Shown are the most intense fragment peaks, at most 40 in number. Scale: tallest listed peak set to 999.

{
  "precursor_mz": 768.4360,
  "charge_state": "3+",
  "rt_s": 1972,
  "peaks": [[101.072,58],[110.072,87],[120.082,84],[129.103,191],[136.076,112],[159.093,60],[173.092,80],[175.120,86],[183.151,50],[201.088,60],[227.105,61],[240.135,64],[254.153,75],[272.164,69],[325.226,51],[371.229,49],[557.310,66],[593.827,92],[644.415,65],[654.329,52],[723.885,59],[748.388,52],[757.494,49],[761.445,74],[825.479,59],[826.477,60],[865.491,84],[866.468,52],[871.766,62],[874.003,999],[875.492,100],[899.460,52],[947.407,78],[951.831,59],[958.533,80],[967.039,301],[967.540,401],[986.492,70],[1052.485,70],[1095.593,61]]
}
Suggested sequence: LGTVWPEFTNTVLATKLTRR (confidence 90%)
PTMs: none; Calculated monoisotopic mass: 2302.2798 Da; Intensity explained: 60%; Bonds covered: 6 of 19; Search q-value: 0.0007; Neutral mass: 2302.286 Da; Order taken from the database: G2-T3, E7-R19
Fragment matches: 120.082 -> immonium F | 159.093 -> immonium W | 173.092 -> int AT | 175.120 -> y1 | 227.105 -> int PE | 254.153 -> b3-18 | 272.164 -> b3 | 371.229 -> b4 | 557.310 -> b5 | 825.479 -> y14^2 | 865.491 -> y15-17^2 | 874.003 -> y15^2 | 958.533 -> y16-17^2 | 967.039 -> y16^2 | 967.540 -> y16^2+i | 1095.593 -> y19^2

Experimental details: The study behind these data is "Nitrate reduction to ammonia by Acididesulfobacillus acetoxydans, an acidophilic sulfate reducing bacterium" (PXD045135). The biological source of the sample is Acididesulfobacillus acetoxydans. Sample conditions: strain: DSM 29876; material: cells; medium: anoxic basal medium with glycerol and yeast extract; time: mid-exponential phase; treatment: sulfate as electron acceptor (20 mM sulfate). The proteins underwent trypsin digestion. MS/MS on Orbitrap Exploris 480, fragmentation by HCD.